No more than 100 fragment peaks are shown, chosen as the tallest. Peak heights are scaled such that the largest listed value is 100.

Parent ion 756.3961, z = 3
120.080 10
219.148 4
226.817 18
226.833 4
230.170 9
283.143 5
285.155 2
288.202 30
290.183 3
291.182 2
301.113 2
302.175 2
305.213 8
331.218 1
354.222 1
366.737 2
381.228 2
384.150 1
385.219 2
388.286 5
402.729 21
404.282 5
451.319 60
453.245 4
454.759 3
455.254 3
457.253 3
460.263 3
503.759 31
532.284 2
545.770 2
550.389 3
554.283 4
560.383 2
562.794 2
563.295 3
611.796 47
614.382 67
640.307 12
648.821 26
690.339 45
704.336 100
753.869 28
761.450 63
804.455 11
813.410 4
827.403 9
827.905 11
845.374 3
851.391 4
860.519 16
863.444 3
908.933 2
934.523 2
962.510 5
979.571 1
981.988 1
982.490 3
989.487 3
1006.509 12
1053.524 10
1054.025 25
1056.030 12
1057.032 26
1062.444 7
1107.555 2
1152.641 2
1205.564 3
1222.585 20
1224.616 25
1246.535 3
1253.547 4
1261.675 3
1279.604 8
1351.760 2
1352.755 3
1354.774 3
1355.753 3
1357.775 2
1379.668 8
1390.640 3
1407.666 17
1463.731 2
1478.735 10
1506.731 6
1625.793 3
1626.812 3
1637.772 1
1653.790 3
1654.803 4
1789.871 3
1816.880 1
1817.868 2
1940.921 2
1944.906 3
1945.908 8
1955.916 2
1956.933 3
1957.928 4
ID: (+304.21)-VREDSDTDGQVFYK(+304.21) (0.99)
Intensity explained: 62%
Bond coverage: 11 of 13
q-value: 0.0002
Observed mass: 2266.166 Da
Fragment annotation: 120.080 imm(F), 285.155 internal-GQV, 301.113 internal-DGQ, 305.213 whole tag, 381.228 y3^2+, 402.729 b4^2+, 404.282 b1, 451.319 y1, 503.759 b6^2+, 545.770 b7-17^2+, 554.283 b7^2+, 560.383 b2, 611.796 b8^2+, 614.382 y2, 640.307 b9^2+, 704.336 b10^2+, 753.869 b11^2+, 761.450 y3, 804.455 b4, 827.403 b12^2+, 827.905 b12^2+ M+1, 860.519 y4, 908.933 b13^2+, 989.487 b6-17, 1006.509 b6, 1107.555 b7, 1205.564 b8-17, 1222.585 b8, 1261.675 y8, 1279.604 b9, 1379.668 a10, 1390.640 b10-17, 1407.666 b10, 1463.731 y10, 1478.735 a11, 1506.731 b11, 1653.790 b12, 1654.803 b12 M+1

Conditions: Proteolytic enzyme: trypsin. The peptides were measured on Orbitrap Fusion Lumos.